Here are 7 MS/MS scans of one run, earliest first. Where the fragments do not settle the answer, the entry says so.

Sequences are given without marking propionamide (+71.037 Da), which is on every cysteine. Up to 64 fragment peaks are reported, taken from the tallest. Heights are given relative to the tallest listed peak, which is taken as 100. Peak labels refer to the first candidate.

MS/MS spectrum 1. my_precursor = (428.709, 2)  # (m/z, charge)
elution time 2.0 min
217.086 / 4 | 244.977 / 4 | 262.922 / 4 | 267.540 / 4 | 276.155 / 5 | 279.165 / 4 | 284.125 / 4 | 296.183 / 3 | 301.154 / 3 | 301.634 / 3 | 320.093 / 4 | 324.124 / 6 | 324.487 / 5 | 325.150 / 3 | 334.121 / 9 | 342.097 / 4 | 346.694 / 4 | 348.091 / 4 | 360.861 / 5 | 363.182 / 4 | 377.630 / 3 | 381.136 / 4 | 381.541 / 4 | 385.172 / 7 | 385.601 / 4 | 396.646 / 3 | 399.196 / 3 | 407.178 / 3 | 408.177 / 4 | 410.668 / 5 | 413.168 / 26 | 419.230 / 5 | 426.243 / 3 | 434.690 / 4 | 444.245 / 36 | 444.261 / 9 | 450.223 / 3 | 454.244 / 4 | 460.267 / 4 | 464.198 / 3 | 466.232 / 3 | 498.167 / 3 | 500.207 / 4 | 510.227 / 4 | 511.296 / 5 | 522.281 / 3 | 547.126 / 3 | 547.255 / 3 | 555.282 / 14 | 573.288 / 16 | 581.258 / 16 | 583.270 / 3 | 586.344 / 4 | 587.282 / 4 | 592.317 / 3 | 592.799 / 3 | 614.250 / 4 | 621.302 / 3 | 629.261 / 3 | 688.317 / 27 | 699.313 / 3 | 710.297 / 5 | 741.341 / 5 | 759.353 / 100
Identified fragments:
m/z 276.155: y2 +EK
m/z 444.245: y4 +PA
m/z 573.288: y5 +E
m/z 688.317: y6 +D
m/z 759.353: y7 +A
m/z 284.125: b3 +PAD
m/z 413.168: b4 +E
m/z 510.227: b5 +P
m/z 581.258: b6 +A
m/z 710.297: b7 +E
m/z 555.282: y5-H2O
m/z 741.341: y7-H2O
m/z 385.172: a4
Putative peptide: PADEPAEK
Est. probability: 0.99
Could also be: n/a
Matched intensity: 57%; Order not fixed by the main ion series: none

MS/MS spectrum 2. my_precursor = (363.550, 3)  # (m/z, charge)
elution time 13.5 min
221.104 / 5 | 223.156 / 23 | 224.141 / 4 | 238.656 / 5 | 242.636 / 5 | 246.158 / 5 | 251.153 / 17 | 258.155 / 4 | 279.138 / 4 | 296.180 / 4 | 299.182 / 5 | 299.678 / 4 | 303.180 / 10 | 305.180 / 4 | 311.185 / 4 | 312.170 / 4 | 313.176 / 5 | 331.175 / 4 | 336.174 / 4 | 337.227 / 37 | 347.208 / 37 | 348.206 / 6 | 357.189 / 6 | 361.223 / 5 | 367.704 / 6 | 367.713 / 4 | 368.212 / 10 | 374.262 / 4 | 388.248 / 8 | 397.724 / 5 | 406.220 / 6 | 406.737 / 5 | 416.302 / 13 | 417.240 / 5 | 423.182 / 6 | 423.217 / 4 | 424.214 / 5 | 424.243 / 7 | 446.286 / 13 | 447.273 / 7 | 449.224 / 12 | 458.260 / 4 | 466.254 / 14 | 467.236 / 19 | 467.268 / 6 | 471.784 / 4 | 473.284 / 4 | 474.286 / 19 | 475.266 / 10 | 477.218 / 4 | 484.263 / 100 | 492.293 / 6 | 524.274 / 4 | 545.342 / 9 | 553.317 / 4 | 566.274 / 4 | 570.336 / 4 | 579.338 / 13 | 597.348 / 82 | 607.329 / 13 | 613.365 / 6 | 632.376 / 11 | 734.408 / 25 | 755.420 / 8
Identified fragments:
m/z 246.158: y2 +AR
m/z 347.208: y3 +T
m/z 484.263: y4 +H
m/z 242.636: y4²⁺
m/z 597.348: y5 +I
m/z 299.182: y5²⁺
m/z 734.408: y6 +H
m/z 367.704: y6²⁺
m/z 424.243: y7²⁺ +L
m/z 492.293: b4
m/z 466.254: y4-H2O
m/z 467.236: y4-NH3
m/z 579.338: y5-H2O
m/z 471.784: y8-H2O²⁺
m/z 224.141: b2-H2O
m/z 337.227: b3-H2O
m/z 474.286: b4-H2O
m/z 475.266: b4-NH3
m/z 223.156: int LH-CO
m/z 251.153: int LH
Putative peptide: QILHIHTAR
Est. probability: 0.99
Could also be: n/a
Matched intensity: 62%; Order not fixed by the main ion series: Q1-I2, A8-R9

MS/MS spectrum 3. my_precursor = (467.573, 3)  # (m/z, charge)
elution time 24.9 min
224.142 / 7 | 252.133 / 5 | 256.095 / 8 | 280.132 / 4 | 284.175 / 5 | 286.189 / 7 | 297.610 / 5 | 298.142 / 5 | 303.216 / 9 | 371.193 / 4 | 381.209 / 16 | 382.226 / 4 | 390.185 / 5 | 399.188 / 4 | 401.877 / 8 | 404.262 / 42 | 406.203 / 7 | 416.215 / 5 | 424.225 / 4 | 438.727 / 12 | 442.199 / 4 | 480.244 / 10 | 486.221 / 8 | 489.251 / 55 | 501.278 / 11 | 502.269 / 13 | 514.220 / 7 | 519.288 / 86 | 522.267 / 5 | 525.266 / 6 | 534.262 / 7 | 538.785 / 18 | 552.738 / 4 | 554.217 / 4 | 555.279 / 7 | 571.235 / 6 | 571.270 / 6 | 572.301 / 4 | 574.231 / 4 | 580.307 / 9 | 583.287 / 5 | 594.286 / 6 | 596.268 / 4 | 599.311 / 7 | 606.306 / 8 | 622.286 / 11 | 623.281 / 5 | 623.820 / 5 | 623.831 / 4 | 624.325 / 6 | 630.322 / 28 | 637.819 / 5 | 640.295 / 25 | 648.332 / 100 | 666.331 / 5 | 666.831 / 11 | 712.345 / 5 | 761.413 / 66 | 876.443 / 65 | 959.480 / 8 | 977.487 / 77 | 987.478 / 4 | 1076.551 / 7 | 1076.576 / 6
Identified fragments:
m/z 303.216: y2 +KR
m/z 404.262: y3 +T
m/z 519.288: y4 +D
m/z 648.332: y5 +E
m/z 761.413: y6 +L
m/z 381.209: y6²⁺
m/z 876.443: y7 +D
m/z 438.727: y7²⁺
m/z 977.487: y8 +T
m/z 489.251: y8²⁺
m/z 1076.551: y9 +V
m/z 538.785: y9²⁺
m/z 580.307: y10²⁺ +T[Dehydrated]
m/z 623.820: y11²⁺ +S
m/z 416.215: y11³⁺
m/z 424.225: b5
m/z 525.266: b6 +T
m/z 640.295: b7 +D
m/z 286.189: y2-NH3
m/z 501.278: y4-H2O
m/z 502.269: y4-NH3
m/z 630.322: y5-H2O
m/z 959.480: y8-H2O
m/z 480.244: y8-H2O²⁺
m/z 406.203: b5-H2O
m/z 622.286: b7-H2O
m/z 371.193: int ST[Dehydrated]VT
m/z 399.188: int T[Dehydrated]VTD
m/z 624.325: y11²⁺ isotope
Putative peptide: GPST[Dehydrated]VTDLEDTKR
Est. probability: 0.75
Could also be: GPS[Dehydrated]TVTDLEDTKR (0.10)
Positional isomers that this scan does not fully resolve.

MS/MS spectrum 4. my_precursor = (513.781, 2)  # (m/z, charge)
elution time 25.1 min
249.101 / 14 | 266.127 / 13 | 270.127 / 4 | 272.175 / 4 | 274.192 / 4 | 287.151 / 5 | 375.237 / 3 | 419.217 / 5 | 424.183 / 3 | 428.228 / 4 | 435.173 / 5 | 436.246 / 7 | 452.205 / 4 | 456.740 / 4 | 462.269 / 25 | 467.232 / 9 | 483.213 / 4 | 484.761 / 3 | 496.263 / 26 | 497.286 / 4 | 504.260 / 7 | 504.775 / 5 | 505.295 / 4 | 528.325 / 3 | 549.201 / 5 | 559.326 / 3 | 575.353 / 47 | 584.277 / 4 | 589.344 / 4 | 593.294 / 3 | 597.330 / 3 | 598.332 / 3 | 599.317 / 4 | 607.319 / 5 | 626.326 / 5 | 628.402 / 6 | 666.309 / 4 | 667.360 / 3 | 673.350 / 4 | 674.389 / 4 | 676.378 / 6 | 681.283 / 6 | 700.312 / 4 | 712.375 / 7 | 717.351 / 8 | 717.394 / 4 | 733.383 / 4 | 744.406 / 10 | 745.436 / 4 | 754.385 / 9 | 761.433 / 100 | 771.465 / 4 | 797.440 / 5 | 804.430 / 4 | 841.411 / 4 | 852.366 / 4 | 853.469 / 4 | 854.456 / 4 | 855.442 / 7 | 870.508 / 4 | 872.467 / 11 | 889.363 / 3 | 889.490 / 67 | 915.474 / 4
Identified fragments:
m/z 274.192: y2 +VR
m/z 375.237: y3 +T
m/z 462.269: y4 +S
m/z 575.353: y5 +L
m/z 761.433: y6 +W
m/z 889.490: y7 +Q
m/z 266.127: b2 +HQ
m/z 452.205: b3 +W
m/z 744.406: y6-NH3
m/z 872.467: y7-NH3
m/z 436.246: y7-H2O²⁺
m/z 249.101: b2-NH3
m/z 504.775: prec-H2O²⁺
m/z 428.228: int QWL
Putative peptide: HQWLSTVR
Est. probability: 0.99
Could also be: n/a
Matched intensity: 56%; Order not fixed by the main ion series: V7-R8

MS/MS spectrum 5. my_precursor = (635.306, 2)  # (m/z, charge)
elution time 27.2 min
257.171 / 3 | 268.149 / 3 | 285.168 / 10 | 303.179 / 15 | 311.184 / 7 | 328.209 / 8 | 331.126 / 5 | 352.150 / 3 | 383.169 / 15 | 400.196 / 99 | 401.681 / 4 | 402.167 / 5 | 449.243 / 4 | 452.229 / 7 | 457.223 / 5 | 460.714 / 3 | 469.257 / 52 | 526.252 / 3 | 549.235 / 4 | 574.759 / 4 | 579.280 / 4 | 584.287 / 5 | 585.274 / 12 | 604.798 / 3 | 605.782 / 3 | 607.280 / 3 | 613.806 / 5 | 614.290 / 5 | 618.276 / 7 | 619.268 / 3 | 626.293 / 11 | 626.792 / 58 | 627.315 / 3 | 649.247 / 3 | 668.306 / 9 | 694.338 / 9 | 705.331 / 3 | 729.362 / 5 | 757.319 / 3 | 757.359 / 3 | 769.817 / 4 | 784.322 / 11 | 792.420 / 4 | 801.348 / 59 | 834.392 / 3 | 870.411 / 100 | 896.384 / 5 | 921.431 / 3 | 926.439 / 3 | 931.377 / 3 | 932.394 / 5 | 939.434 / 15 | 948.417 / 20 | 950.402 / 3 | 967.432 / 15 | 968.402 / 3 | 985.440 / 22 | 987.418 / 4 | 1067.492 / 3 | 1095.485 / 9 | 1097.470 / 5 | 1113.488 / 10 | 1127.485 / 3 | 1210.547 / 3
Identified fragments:
m/z 469.257: y3 +FFR
m/z 584.287: y4 +D
m/z 870.411: y7 +GQT
m/z 985.440: y8 +N[Deamidated]
m/z 1113.488: y9 +Q
m/z 285.168: b2 +RQ
m/z 400.196: b3 +N[Deamidated]
m/z 457.223: b4 +G
m/z 585.274: b5 +Q
m/z 801.348: b7 +TD
m/z 948.417: b8 +F
m/z 1095.485: b9 +F
m/z 452.229: y3-NH3
m/z 967.432: y8-H2O
m/z 968.402: y8-NH3
m/z 383.169: b3-NH3
m/z 668.306: b6-H2O
m/z 784.322: b7-NH3
m/z 257.171: a2
m/z 1067.492: a9
m/z 626.293: prec-H2O²⁺
m/z 626.792: prec-NH3²⁺
Putative peptide: RQN[Deamidated]GQTDFFR
Est. probability: 0.99
Could also be: n/a
Matched intensity: 74%; Order not fixed by the main ion series: none

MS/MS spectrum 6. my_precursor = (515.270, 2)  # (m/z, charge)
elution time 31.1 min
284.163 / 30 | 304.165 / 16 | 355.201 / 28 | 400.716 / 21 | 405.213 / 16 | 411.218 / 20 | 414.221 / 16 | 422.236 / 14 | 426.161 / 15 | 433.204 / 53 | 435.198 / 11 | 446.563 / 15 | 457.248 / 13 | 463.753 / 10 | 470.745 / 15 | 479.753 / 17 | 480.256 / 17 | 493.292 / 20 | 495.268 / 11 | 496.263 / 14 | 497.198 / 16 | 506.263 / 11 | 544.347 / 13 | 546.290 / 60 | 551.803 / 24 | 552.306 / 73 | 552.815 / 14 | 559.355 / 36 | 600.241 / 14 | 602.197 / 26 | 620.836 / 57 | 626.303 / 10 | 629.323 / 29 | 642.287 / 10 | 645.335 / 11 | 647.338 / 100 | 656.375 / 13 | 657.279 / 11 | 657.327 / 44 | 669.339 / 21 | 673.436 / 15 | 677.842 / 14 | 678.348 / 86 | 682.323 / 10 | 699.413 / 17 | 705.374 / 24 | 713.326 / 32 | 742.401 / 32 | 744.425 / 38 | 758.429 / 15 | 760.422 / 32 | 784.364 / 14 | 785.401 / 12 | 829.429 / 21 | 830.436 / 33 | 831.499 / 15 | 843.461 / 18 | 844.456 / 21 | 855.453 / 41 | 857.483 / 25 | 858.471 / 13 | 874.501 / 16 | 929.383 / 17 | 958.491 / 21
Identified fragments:
m/z 304.165: y2 +ER
m/z 433.204: y3 +E
m/z 546.290: y4 +L
m/z 647.338: y5 +T
m/z 760.422: y6 +L
m/z 843.461: y7 +T[Dehydrated]
m/z 422.236: y7²⁺
m/z 958.491: y8 +D
m/z 479.753: y8²⁺
m/z 629.323: y5-H2O
m/z 742.401: y6-H2O
m/z 470.745: y8-H2O²⁺
m/z 506.263: prec-H2O²⁺
m/z 480.256: y8²⁺ isotope
Putative peptide: ADT[Dehydrated]LTLEER
Est. probability: 0.85
Could also be: something unlisted (0.15)
Matched intensity: 28%; Order not fixed by the main ion series: E8-R9

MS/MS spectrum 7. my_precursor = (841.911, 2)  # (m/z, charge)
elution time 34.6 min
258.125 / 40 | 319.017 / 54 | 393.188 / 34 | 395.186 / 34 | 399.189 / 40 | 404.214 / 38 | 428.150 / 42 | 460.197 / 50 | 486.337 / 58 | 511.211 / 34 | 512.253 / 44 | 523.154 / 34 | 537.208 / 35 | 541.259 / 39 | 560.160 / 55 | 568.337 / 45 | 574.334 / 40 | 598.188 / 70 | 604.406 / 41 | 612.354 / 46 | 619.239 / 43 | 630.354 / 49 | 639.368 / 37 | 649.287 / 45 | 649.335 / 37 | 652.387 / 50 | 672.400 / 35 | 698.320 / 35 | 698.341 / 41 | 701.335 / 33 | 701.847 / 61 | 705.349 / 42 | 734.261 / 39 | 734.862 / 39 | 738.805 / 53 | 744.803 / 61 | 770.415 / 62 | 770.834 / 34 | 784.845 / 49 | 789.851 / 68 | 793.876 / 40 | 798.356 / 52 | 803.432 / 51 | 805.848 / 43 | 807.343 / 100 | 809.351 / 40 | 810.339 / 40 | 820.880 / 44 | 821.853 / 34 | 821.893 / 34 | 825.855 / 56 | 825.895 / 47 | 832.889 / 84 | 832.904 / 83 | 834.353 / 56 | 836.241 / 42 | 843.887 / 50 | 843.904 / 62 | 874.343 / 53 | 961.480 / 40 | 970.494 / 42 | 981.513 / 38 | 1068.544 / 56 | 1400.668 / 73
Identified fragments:
m/z 486.337: y4
m/z 672.400: y6 +GE
m/z 981.513: y9 +GDH
m/z 1068.544: y10 +S
m/z 1400.668: y14
m/z 874.343: b11
m/z 832.904: prec-H2O²⁺
Putative peptide: GPGASSGTSGDHGELVVR
Est. probability: 0.80
Could also be: something unlisted (0.20)

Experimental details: Sample: Homo sapiens. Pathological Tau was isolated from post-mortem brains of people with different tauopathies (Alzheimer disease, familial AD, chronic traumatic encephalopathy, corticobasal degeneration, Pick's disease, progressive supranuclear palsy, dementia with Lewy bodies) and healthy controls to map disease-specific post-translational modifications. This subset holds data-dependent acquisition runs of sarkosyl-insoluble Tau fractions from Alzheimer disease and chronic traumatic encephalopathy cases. The sample: material: cerebral cortex; clinical group: chronic traumatic encephalopathy; extract: sarkosyl-insoluble fraction. Proteolysis: trypsin. For these measurements the instrument was timsTOF Pro.